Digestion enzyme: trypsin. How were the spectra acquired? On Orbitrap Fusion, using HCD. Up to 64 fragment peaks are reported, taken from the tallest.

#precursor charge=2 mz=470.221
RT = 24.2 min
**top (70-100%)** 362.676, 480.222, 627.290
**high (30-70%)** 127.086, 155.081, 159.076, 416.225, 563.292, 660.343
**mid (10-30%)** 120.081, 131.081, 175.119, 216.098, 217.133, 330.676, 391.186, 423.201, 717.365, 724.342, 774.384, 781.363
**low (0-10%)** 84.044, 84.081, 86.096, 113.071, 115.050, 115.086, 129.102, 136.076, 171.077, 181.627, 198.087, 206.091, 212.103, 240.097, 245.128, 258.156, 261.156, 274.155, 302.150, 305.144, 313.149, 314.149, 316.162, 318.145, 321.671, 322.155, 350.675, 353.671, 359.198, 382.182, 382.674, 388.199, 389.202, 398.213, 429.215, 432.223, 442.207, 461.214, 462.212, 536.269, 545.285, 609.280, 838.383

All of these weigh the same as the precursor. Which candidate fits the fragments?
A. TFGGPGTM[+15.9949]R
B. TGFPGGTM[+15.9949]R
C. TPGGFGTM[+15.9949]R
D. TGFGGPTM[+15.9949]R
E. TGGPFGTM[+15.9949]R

E, which is TGGPFGTM[+15.9949]R. Matched b and y ions: 5 for A, 8 for B, 8 for C, 7 for D and 14 for E.

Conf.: 99%
Annotation:
int. GG 115.050
immonium F 120.081
int. GP-CO 127.086
a2 131.081
int. GP 155.081
b2 159.076
y1 175.119
b3-H2O 198.087
int. GGP 212.103
b3 216.098
int. PF-CO 217.133
int. PF 245.128
y2-CH4SO 258.156
int. GPF 302.150
y5-H2O 2+ 305.144
b4 313.149
y5 2+ 314.149
y2 322.155
y6-CH4SO 2+ 330.676
y6-H2O 2+ 353.671
y6 2+ 362.676
y7-H2O 2+ 382.182
y7-NH3 2+ 382.674
y7 2+ 391.186
y4-CH4SO 416.225
y3 423.201
b5-H2O 442.207
precursor-H2O 2+ 461.214
y4-H2O 462.212
y4 480.222
y5-CH4SO 563.292
y5-H2O 609.280
y5 627.290
y6-CH4SO 660.343
y7-CH4SO 717.365
y6 724.342
y8-CH4SO 774.384
y7 781.363
y8 838.383